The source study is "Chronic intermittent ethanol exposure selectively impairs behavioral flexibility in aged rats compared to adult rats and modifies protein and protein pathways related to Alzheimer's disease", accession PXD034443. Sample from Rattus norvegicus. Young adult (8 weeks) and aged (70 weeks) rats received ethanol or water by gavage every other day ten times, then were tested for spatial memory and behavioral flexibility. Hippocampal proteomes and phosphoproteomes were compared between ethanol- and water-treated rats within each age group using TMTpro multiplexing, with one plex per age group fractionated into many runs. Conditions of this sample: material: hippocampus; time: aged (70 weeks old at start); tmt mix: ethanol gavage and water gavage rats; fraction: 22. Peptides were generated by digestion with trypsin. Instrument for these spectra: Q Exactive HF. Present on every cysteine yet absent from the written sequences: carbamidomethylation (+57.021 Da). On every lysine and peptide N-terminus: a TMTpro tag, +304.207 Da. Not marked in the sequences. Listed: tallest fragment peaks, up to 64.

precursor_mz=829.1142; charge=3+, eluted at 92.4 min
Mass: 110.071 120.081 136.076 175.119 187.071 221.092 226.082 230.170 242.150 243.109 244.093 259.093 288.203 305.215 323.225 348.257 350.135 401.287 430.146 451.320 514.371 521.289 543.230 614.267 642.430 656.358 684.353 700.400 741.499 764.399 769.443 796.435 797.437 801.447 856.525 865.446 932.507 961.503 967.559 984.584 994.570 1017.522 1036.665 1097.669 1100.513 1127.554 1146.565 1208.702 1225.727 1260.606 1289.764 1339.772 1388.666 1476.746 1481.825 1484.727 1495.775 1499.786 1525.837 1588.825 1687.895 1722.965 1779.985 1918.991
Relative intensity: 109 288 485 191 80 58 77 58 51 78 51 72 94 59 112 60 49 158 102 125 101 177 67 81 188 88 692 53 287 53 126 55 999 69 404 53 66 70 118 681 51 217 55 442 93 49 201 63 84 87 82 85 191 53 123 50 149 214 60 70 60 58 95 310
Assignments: {"175.119": "y1 +R", "288.203": "y2 +L", "401.287": "y3 +L", "514.371": "y4 +I", "642.430": "y5 +Q", "741.499": "y6 +V", "856.525": "y7 +D", "984.584": "y8 +Q", "1097.669": "y9 +L", "1225.727": "y10 +Q", "1339.772": "y11 +N", "1525.837": "y13 +GE", "521.289": "b2 +SE", "684.353": "b3 +Y", "797.437": "b4 +I", "1017.522": "b6 +YG", "1146.565": "b7 +E", "1260.606": "b8 +N", "1388.666": "b9 +Q", "967.559": "y8-NH3", "1208.702": "y10-NH3", "1484.727": "b10-NH3", "656.358": "a3", "769.443": "a4", "187.071": "internal-GE", "221.092": "internal-YG", "226.082": "internal-EN-H2O", "242.150": "internal-QL", "243.109": "internal-NQ", "244.093": "internal-EN", "350.135": "internal-YGE", "136.076": "imm Y", "305.215": "tag ion"}
Suggested sequence: SEYIYGENQLQDVQILLR
Certainty: confident
Runners-up: none close
Elemental formula: C105[13C]7H178N26[15N]2O35
Matched intensity: 70%
Bond coverage: 16 of 17
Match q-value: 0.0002
Protein match: UBX domain-containing protein 2B (Ubxn2b, P0C627)
Residues whose order the peaks leave open: S1-E2